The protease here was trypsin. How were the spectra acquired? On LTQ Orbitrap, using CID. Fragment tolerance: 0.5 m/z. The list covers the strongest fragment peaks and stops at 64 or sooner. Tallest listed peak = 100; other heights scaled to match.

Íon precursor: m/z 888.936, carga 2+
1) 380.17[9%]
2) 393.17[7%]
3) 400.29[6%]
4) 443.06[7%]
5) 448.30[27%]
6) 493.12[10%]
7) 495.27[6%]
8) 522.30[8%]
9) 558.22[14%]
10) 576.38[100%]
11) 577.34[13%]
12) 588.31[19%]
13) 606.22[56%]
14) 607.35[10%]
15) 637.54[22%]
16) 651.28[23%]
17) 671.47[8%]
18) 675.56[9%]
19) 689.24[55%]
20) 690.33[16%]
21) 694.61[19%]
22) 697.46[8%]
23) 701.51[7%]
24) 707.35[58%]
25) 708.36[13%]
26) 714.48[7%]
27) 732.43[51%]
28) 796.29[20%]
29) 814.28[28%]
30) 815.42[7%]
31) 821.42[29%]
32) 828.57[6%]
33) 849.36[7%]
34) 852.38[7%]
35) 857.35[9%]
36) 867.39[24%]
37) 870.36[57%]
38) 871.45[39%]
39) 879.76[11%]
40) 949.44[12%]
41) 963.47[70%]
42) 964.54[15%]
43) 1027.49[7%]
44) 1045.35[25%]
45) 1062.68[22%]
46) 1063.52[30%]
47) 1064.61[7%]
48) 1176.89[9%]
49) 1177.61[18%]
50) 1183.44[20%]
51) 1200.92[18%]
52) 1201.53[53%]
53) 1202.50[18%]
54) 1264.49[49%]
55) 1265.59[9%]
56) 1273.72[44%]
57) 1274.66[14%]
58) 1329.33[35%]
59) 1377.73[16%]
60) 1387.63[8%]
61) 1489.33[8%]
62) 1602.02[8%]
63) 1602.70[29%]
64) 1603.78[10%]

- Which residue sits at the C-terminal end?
  Residue: arginine (R).

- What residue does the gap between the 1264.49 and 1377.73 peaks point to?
  The gap is 113.24, which matches leucine or isoleucine (L/I), residue mass 113.08.

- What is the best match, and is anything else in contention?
  GSALAISDVAC(cam)GVQC(cam)LR (prob. 99%)

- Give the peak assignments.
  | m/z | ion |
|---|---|
| 400.29 | b5 |
| 448.30 | y3 |
| 495.27 | b6-H2O |
| 558.22 | y4-H2O |
| 576.38 | y4 |
| 577.34 | y4 M+1 |
| 689.24 | y12++ |
| 697.46 | b8-H2O |
| 714.48 | y6-H2O |
| 732.43 | y6 |
| 796.29 | b9-H2O |
| 814.28 | b9 |
| 815.42 | b9 M+1 |
| 867.39 | b10-H2O |
| 879.76 | parent-H2O++ |
| 963.47 | y8 |
| 964.54 | y8 M+1 |
| 1027.49 | b11-H2O |
| 1045.35 | b11 |
| 1062.68 | y9 |
| 1177.61 | y10 |
| 1183.44 | b13-H2O |
| 1201.53 | b13 |
| 1202.50 | b13 M+1 |
| 1264.49 | y11 |
| 1265.59 | y11 M+1 |
| 1377.73 | y12 |
| 1602.70 | b16 |
| 1603.78 | b16 M+1 |

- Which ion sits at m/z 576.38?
  The peak at m/z 576.38 is the ion y4, which here means the last 4 residues (QCLR), charge 1+.

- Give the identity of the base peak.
  m/z: 576.38 | Ion: y4 | Description: the last 4 residues (QCLR), charge 1+

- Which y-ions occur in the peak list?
  y3, y4, y6, y8, y9, y10, y11 and y12.

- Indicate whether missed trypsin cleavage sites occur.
  No missed cleavages.